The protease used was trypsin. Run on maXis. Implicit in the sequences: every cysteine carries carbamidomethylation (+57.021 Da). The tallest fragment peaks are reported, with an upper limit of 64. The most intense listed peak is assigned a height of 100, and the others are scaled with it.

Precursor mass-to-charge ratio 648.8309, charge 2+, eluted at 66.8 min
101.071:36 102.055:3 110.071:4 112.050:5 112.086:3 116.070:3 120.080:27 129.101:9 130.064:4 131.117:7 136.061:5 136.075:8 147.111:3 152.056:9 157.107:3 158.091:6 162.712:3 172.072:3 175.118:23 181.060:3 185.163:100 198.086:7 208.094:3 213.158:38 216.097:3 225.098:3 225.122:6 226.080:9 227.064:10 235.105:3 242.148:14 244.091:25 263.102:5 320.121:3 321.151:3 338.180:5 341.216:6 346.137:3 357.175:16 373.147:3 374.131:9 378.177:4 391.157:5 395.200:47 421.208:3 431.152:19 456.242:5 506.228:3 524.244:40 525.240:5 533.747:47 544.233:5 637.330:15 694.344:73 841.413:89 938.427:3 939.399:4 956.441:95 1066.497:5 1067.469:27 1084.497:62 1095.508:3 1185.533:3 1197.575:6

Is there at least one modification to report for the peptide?
Nope.

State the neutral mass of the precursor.
It comes to 1295.647 Da, via (m/z − 1.00728) × 2.

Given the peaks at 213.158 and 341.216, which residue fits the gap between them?
The gap comes to 128.058. The residue that fits is glutamine (Q), residue mass 128.059.

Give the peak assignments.
175.12: y1; 338.18: y2; 395.20: y3; 524.24: y4; 637.33: y5; 694.34: y6; 841.41: y7; 421.21: y7++; 956.44: y8; 1084.50: y9; 1197.58: y10; 213.16: b2; 341.22: b3; 456.24: b4; 157.11: y1-H2O; 158.09: y1-NH3; 321.15: y2-NH3; 378.18: y3-NH3; 506.23: y4-H2O; 938.43: y8-H2O; 1066.50: y9-H2O; 1067.47: y9-NH3; 533.75: y9-H2O++; 185.16: a2; 216.10: int(QD-CO); 235.11: int(DF-CO); 242.15: int(LQ); 244.09: int(QD); 263.10: int(DF); 320.12: int(DFG); 357.18: int(LQD); 391.16: int(QDF); 101.07: immonium Q; 102.06: immonium E; 112.09: immonium R-NH3; 120.08: immonium F; 136.08: immonium Y

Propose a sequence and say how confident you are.
VLQDFGLEGYR [secure, 99%]